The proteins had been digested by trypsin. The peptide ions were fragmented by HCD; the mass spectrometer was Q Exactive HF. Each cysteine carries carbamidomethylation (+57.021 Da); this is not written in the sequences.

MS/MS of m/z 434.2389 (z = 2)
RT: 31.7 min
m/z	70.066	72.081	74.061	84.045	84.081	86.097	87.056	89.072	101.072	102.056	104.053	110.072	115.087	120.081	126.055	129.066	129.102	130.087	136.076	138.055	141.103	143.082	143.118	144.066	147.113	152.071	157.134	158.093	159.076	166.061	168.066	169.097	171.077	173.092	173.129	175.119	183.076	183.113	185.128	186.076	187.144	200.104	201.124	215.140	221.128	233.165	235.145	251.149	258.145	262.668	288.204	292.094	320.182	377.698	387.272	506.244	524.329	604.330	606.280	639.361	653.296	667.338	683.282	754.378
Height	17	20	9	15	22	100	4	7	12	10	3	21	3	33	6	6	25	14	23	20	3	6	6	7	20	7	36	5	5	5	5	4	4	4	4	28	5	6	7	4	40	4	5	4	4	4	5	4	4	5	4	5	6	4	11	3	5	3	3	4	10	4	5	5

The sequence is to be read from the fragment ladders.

With a charge of 2+, the precursor at m/z 434.2389 amounts to 866.463 Da as a neutral molecule.

y ladder, starting at 19.018 for water plus a proton, read from the C-terminus:
y1 175.119: +156.101 = R
y2 288.204: +113.085 = L/I
y3 387.272: +99.068 = V
y4 524.329: +137.057 = H
y5 639.361: +115.032 = D
y6 754.378: +115.017 = D
What is left from the last y ion to MH+: 113.09 = L/I

Result: LDDHVIR, 866.461 Da (calculated). The ladders do not distinguish L from I.

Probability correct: 0.99
Annotation: 72.081: V immonium, 86.097: L/I immonium, 110.072: H immonium, 158.093: y1-NH3+, 175.119: y1+, 201.124: a2+, 262.668: y4++, 288.204: y2+, 320.182: y5++, 377.698: y6++, 387.272: y3+, 524.329: y4+, 639.361: y5+, 754.378: y6+